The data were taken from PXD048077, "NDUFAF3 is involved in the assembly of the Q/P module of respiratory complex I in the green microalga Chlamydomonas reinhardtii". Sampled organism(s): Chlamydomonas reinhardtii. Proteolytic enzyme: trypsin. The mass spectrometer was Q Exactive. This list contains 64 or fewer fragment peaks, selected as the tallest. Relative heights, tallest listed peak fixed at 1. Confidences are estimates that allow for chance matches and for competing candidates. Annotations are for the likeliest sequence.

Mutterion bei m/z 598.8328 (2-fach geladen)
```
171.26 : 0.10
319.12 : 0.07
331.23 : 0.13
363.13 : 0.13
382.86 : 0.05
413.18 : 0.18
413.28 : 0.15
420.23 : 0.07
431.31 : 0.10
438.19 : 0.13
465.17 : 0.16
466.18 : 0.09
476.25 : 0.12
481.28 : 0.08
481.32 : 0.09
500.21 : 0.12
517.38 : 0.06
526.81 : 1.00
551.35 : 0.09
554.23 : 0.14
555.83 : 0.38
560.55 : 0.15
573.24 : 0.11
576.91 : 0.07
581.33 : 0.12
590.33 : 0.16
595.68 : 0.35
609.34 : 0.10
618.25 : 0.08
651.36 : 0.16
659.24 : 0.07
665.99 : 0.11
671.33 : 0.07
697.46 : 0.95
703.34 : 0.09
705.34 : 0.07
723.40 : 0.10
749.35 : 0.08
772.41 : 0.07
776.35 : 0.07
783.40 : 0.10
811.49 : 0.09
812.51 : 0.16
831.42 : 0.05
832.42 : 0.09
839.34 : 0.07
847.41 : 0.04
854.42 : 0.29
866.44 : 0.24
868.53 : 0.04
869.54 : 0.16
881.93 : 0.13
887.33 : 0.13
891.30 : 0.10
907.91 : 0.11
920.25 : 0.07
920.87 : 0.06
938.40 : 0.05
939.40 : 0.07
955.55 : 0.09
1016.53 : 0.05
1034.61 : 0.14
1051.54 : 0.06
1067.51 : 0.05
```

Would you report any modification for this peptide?
Modifications to report: none.

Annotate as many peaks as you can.
331.23 is y3, 697.46 is y7, 811.49 is y8, 868.53 is y9, 955.55 is y10, 526.81 is y11^2, 500.21 is b6, 866.44 is b10, 413.28 is y4-NH3, 1034.61 is y11-H2O, 749.35 is b9-H2O, 590.33 is parent-NH3^2, 551.35 is internal PAVVLA

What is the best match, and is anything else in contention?
1. SGPSGNPAVVLAK - 99%